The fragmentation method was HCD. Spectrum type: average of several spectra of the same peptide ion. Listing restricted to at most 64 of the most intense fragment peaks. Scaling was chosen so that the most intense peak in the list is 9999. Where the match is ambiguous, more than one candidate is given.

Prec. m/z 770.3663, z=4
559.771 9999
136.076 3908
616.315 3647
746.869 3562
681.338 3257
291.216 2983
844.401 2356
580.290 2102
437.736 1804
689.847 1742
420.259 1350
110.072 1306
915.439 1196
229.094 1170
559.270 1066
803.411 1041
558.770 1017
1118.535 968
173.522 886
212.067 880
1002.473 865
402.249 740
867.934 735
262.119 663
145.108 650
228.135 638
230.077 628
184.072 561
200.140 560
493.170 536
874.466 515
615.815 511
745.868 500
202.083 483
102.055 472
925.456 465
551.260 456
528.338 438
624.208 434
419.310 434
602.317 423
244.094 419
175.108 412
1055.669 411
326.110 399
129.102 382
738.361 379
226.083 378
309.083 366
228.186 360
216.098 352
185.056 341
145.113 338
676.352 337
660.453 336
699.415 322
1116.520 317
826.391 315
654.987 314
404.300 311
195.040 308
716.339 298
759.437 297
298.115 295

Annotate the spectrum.
102.06 immonium E | 136.08 immonium Y | 145.11 intact tag | 184.07 internal NS-H2O | 200.14 internal NL-CO | 202.08 internal NS | 216.10 internal EN-CO | 226.08 internal EN-H2O | 228.14 internal NL | 229.09 internal NN | 230.08 internal ND | 244.09 internal EN | 262.12 internal FN | 291.22 y1 | 402.25 y2-H2O | 420.26 y2 | 437.74 b5++ | 551.26 b7-NH3++ | 559.77 b7++ | 580.29 y3 | 616.32 b8++ | 681.34 y4 | 689.85 b9++ | 738.36 b10-NH3++ | 746.87 b10++ | 759.44 b4 | 803.41 b11++ | 826.39 y5-H2O | 844.40 y5 | 867.93 b12++ | 874.47 b5 | 915.44 y6 | 1002.47 y7 | 1116.52 y8 | 1118.54 b7

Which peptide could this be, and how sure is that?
{"(itraq4)-NK(itraq4)NNDEDIFNLENNNSAYTC(cam)EK(itraq4)": "99%"}

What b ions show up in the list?
b4, b5, b7, b8, b9, b10, b11 and b12.

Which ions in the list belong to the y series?
y1, y2, y3, y4, y5, y6, y7 and y8.